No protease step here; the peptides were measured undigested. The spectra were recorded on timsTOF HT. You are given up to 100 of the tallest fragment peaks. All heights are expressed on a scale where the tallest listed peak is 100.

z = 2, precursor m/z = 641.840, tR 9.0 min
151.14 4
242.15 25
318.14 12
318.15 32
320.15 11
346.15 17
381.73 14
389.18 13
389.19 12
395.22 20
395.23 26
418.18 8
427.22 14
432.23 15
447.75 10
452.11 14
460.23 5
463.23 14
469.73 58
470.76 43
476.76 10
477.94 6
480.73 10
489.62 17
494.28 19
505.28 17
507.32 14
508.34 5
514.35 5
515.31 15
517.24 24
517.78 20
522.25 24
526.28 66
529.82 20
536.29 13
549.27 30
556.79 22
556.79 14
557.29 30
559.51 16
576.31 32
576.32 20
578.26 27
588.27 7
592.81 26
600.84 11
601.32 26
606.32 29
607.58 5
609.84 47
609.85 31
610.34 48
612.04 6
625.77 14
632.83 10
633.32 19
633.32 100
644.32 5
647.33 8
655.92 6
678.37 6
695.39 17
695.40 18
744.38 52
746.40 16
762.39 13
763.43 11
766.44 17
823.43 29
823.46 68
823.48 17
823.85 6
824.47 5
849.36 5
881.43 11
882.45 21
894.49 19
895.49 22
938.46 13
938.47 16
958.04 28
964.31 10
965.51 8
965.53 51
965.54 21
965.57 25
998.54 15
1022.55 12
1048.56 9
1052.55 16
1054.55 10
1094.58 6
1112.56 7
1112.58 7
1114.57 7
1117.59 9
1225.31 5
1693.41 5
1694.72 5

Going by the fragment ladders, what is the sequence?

Charge 2+ and m/z 641.840 put the neutral mass of the precursor at 1281.665 Da.

y series | from C-terminus | start H2O + H+ (19.018):
y 695.39: +676.37 = a gap, not read here
y 766.44: +71.05 = A
y 823.46: +57.02 = G
y 894.49: +71.03 = A
y 965.53: +71.04 = A
y 1112.56: +147.03 = M(+15.99)
Between the last y ion and the whole peptide (MH+): 170.11 = a gap that may be A + V, or G + L/I (this step gives no order)

The b-ion series, read from the N-terminus, with a start of 1.007 (one proton):
b 318.15: +317.14 = a gap, not read here
b 389.19: +71.04 = A
b 460.23: +71.04 = A
b 517.24: +57.01 = G
b 588.27: +71.03 = A
b 744.38: +156.11 = R
b 881.43: +137.05 = H
b 938.46: +57.03 = G
Remainder from the last b ion to MH+ minus water: 326.20 = a gap, not read here

Putting the steps together: {170.11}M(ox)AAGARHG{326.20}. This is not a full sequence.

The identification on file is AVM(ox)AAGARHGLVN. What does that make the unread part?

170.11 Da is AV, whose residues add up to 170.106.
326.20 Da is LVN, whose residues add up to 326.195.
Its calculated mass is 1281.661 Da, and the precursor gives 1281.665.

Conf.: near certain
Assignments:
695.39  y6
766.44  y7
823.46  y8
894.49  y9
447.75  y9++
965.53  y10
1112.56  y11
556.79  y11++
606.32  y12++
318.15  b3
389.19  b4
460.23  b5
517.24  b6
588.27  b7
744.38  b8
881.43  b9
938.46  b10
469.73  b10++
526.28  b11++
678.37  y6-NH3
1048.56  y11-CH4SO
432.23  a5
609.84  p-CH4SO++
632.83  p-H2O++
633.32  p-NH3++
610.34  p-CH4SO++ 13C